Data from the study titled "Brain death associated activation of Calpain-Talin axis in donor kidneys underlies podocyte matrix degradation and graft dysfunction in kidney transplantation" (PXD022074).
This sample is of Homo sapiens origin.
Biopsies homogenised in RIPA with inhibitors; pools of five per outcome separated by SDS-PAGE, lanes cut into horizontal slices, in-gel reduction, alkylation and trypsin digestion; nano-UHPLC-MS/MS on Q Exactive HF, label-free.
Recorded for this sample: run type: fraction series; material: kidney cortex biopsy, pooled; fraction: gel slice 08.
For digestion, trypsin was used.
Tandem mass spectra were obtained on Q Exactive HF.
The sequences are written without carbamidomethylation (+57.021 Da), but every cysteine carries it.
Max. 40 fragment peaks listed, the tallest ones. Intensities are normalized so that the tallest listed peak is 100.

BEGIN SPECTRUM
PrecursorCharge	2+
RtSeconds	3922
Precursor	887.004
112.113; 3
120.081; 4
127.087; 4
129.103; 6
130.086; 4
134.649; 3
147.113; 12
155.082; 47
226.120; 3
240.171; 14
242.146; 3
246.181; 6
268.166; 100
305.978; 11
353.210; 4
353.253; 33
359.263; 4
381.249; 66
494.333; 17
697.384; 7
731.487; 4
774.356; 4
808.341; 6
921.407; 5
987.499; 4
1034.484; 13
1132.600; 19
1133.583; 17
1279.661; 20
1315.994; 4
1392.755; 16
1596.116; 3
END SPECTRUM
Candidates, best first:
1. (+26)-AGLILFGNDDKMLLVK [0.90]
Monoisotopic mass: 1771.9906 Da; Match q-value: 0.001; Order not shown by the fragments: A1-G2, G7-D10, K11-L13
Annotated peaks: {"120.08": "immonium F", "127.09": "a2+", "129.10": "y1-H2O+", "130.09": "y1-NH3+", "147.11": "y1+", "155.08": "b2+", "240.17": "a3+", "246.18": "y2+", "268.17": "b3+", "353.25": "a4+", "359.26": "y3+", "381.25": "b4+", "494.33": "b5+", "731.49": "y6+", "1132.60": "y10+", "1279.66": "y11+", "1392.76": "y12+"}